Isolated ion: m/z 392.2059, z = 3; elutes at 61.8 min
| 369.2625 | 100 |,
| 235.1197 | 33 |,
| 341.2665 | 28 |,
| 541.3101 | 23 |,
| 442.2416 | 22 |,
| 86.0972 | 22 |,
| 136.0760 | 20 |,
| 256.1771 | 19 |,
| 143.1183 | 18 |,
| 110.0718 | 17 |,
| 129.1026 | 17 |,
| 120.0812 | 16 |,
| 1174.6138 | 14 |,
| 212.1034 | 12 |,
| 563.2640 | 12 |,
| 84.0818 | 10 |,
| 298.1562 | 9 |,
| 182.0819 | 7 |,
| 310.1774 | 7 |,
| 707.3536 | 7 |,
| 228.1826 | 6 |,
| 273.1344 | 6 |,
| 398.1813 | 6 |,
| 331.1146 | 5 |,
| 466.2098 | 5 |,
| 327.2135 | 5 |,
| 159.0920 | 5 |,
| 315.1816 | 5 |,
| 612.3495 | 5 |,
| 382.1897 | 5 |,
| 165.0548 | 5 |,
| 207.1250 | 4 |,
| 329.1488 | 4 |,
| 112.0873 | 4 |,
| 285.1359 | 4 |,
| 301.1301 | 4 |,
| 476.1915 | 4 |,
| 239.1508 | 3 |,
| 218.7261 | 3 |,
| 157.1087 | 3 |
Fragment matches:
182.0819  y1 +Y
329.1488  y2 +F
466.2098  y3 +H
563.2640  y4 +P
327.2135  b3 +AVR
612.3495  b6 +LGD
143.1183  a2
369.2625  int(VRL)
382.1897  int(PHF)
442.2416  int(RLGD)
86.0972  imm L/I
110.0718  imm H
112.0873  imm R-NH3
120.0812  imm F
136.0760  imm Y
Proposed peptide: AVRLGDPHFY
Estimated probability: 0.99
Modifications: none | Molecular formula: C55H79N15O14 | Theoretical neutral mass: 1173.5931 Da | Bond coverage: 5 of 9 | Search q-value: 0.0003 | Protein: Transmembrane protein 138 (TMEM138, Q9NPI0) | Order not fixed by the main ion series: A1-R3, L4-D6

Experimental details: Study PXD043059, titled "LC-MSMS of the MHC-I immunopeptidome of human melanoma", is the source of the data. The sample under study is from Homo sapiens. Conditions of this sample: extract: MHC class I immunoprecipitated peptides. No protease was used to prepare these peptides. Mass spectrometer: orbitrap.